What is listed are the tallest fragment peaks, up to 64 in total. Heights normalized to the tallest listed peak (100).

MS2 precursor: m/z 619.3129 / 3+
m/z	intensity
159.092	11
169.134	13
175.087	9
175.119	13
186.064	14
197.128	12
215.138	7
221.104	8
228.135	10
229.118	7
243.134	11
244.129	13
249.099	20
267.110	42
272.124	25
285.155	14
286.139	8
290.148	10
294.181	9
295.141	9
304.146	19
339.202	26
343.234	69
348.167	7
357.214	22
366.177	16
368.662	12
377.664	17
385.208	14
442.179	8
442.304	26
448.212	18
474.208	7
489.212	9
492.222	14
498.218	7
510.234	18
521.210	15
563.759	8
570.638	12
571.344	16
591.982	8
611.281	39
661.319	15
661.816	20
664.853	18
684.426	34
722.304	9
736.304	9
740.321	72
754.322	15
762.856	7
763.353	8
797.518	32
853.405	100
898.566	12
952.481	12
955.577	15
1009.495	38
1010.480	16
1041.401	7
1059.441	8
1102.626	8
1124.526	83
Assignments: {"244.129": "int. VGS", "249.099": "b2-H2O", "267.110": "b2", "295.141": "b6-H2O++", "304.146": "b6++", "343.234": "y3", "348.167": "b3-H2O", "366.177": "b3", "368.662": "b7-H2O++", "377.664": "b7++", "442.179": "b8-H2O++", "442.304": "y4", "492.222": "b5-H2O", "510.234": "b5", "521.210": "b10-H2O++", "571.344": "y5", "664.853": "y12-H2O++", "684.426": "y6", "736.304": "b7-H2O", "754.322": "b7", "797.518": "y7", "898.566": "y8", "955.577": "y9", "1041.401": "b10-H2O", "1059.441": "b10", "1102.626": "y10"}
Peptide candidates:
#1 EHVGSPM[Oxidation]M[Oxidation]GTILEVPVK - 0.99
Modified residues: oxidation on M7 and oxidation on M8
Molecular formula: C80H134N20O26S2
Bonds covered: 12 of 16
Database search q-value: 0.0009
Stretches of unproven order: E1-H2, G4-S5, P15-K17

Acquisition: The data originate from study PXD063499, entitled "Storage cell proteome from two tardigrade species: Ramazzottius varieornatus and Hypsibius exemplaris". Species in the dataset: Ramazzottius varieornatus and Hypsibius exemplaris. Experimental condition: material: storage cells; treatment: starved 48 h. Digestion protease: trypsin. How were the spectra acquired? On Orbitrap Exploris 480, using HCD.